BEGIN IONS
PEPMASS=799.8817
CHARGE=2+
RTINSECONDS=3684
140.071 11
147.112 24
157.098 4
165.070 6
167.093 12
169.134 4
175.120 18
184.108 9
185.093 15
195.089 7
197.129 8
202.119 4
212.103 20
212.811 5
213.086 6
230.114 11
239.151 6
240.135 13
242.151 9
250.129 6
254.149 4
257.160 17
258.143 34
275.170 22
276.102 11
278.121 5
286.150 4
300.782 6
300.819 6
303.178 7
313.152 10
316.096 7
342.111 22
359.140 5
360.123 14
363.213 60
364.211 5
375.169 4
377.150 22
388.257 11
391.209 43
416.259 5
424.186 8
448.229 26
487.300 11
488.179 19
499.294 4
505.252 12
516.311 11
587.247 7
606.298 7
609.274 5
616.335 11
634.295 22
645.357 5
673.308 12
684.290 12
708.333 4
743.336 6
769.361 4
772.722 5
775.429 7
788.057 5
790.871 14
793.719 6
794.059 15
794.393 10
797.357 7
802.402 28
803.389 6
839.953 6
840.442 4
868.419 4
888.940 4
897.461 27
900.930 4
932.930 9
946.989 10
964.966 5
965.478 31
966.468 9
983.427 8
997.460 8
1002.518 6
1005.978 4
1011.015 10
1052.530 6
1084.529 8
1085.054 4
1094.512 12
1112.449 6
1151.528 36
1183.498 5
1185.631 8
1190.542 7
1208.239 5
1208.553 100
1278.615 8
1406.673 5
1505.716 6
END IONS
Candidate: (+26)-IGGHGGEYGEEALQR
Estimated probability: 80%
Runners-up: other (confidence 20%)
Observed mass: 1597.749 Da
Interpreted peaks: {"y11": 1208.553, "a4": 363.213, "b4": 391.209, "y10": 1151.528, "y8": 965.478, "y7": 802.402, "b5": 448.229, "b7": 634.295, "y1": 175.120, "p-H2O^2": 790.871, "y9": 1094.512, "b6": 505.252, "y12^2": 673.308, "y4": 487.300, "y5": 616.335, "b2": 197.129, "b10": 983.427, "b8": 797.357, "y2": 303.178, "a7": 606.298, "y11-H2O": 1190.542, "b11": 1112.449, "b12": 1183.498, "y3": 416.259, "a8": 769.361, "y2-NH3": 286.150, "b3": 254.149, "a2": 169.134}

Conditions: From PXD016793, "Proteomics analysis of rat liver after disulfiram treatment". The biological material was derived from Rattus norvegicus. Recorded for this sample: strain: Sprague-Dawley; material: liver; treatment: disulfiram; dose: 100 mg/kg body weight; medium: standard diet; time: 12 weeks. The digesting enzyme was trypsin. The spectra come from Q Exactive, and fragmentation was by HCD.